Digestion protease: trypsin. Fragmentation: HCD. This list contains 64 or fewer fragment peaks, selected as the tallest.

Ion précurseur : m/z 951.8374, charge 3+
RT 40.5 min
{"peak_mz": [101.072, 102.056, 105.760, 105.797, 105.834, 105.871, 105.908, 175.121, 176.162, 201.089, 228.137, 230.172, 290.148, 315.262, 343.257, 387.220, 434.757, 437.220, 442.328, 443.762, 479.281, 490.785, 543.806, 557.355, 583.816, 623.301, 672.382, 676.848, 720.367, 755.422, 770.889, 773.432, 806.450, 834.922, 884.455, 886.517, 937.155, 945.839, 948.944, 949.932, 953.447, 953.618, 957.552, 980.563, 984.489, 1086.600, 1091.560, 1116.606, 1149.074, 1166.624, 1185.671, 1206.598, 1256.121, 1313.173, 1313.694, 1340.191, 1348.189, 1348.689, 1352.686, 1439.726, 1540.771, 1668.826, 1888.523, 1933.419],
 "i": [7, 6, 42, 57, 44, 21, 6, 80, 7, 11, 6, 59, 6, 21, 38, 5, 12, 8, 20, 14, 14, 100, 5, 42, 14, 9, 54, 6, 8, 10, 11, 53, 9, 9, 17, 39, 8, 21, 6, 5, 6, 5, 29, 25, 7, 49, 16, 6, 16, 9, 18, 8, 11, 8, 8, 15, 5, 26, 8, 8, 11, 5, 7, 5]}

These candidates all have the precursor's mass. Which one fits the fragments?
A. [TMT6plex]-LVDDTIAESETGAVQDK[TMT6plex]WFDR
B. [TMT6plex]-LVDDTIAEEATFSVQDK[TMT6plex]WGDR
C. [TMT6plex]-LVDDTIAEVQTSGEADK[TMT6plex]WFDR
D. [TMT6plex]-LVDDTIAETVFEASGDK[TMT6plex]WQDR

C ([TMT6plex]-LVDDTIAEVQTSGEADK[TMT6plex]WFDR). b and y ions with a match: 21 for A, 17 for B, 32 for C and 17 for D.

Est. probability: 0.99
Peak annotations:
175.121 → y(1)
290.148 → y(2)
437.220 → y(3)
623.301 → y(4)
980.563 → y(5)
490.785 → y(5)++
1166.624 → y(7)
583.816 → y(7)++
1352.686 → y(9)
676.848 → y(9)++
1439.726 → y(10)
720.367 → y(10)++
1540.771 → y(11)
770.889 → y(11)++
1668.826 → y(12)
834.922 → y(12)++
884.455 → y(13)++
984.489 → y(15)++
1091.560 → y(17)++
1149.074 → y(18)++
1206.598 → y(19)++
1256.121 → y(20)++
343.257 → b(1)
442.328 → b(2)
557.355 → b(3)
672.382 → b(4)
773.432 → b(5)
886.517 → b(6)
957.552 → b(7)
1086.600 → b(8)
1185.671 → b(9)
1340.191 → b(20)++
755.422 → b(5)-H2O
315.262 → a(1)
945.839 → precursor-H2O+++
201.089 → internal-AE
228.137 → internal-VQ
806.450 → internal-DK[TMT6plex]WF
101.072 → immonium Q
102.056 → immonium E
230.172 → intact tag